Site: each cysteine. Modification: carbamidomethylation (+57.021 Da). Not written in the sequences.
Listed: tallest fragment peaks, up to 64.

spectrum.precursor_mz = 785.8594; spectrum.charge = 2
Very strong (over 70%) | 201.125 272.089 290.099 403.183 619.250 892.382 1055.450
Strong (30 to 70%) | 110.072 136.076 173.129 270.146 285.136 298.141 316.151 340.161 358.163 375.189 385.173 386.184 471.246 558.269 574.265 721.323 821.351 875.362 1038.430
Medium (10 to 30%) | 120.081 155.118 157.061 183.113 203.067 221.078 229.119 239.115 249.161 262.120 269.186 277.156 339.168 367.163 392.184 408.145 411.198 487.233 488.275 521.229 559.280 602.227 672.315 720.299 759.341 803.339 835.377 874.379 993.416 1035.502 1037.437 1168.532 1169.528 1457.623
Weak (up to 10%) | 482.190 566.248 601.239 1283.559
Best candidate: LSSDLYATTHFNSD
Match confidence: 99%
Other candidates: -
Chemical formula: C68H99N17O26
Mass error: +6.1 ppm
Matched intensity: 78%
Species: Homo sapiens
Annotation: imm(H) at 110.072, imm(F) at 120.081, imm(Y) at 136.076, a2 at 173.129, b2-H2O at 183.113, b2 at 201.125, y2-H2O at 203.067, y2 at 221.078, internal-DL at 229.119, internal-TH at 239.115, internal-LY-CO at 249.161, internal-FN at 262.120, b3-H2O at 270.146, internal-SSD-H2O at 272.089, internal-LY at 277.156, internal-HF at 285.136, internal-SSD at 290.099, internal-SDL-H2O at 298.141, internal-SDL at 316.151, internal-TTH at 340.161, a4 at 375.189, b4-H2O at 385.173, internal-THF at 386.184, internal-DLY at 392.184, b4 at 403.183, internal-ATTH at 411.198, y4 at 482.190, internal-TTHF at 487.233, y5-H2O at 601.239, y5-NH3 at 602.227, y5 at 619.250, y6 at 720.299, y7-H2O at 803.339, y7 at 821.351, y8-H2O at 874.379, y8-NH3 at 875.362, y8 at 892.382, y9-H2O at 1037.437, y9-NH3 at 1038.430, y9 at 1055.450, y10 at 1168.532, y11 at 1283.559, y13 at 1457.623

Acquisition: organism=Homo sapiens. The experiment used HCD for fragmentation.